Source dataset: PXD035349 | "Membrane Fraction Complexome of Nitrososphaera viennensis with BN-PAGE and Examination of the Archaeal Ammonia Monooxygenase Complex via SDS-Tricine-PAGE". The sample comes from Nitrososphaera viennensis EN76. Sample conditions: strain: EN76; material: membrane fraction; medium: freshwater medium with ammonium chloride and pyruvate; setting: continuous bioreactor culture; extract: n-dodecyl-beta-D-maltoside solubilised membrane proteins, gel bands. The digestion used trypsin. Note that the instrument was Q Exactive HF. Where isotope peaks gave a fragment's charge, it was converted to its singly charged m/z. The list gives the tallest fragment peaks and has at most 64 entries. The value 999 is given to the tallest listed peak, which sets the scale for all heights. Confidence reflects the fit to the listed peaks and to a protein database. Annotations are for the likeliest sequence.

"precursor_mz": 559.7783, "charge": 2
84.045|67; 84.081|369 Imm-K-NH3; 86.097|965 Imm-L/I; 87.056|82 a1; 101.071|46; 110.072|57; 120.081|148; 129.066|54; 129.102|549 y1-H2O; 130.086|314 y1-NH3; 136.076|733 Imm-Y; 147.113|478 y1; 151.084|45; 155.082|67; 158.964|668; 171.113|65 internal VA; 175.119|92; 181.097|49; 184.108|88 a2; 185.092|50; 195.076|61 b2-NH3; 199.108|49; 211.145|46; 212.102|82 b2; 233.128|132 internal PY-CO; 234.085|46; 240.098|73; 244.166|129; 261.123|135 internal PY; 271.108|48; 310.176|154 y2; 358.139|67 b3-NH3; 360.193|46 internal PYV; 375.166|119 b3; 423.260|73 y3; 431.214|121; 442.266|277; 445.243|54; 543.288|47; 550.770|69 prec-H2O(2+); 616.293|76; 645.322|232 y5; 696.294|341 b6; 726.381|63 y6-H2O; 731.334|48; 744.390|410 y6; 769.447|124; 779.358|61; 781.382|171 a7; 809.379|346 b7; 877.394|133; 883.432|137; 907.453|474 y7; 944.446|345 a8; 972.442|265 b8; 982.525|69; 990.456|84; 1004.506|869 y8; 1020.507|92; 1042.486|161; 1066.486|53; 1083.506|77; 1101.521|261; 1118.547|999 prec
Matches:
1. NPYVAELYK with a sodium ion in place of a proton (+21.982 Da); the site is not settled [very likely]
Observed mass: 1117.542 Da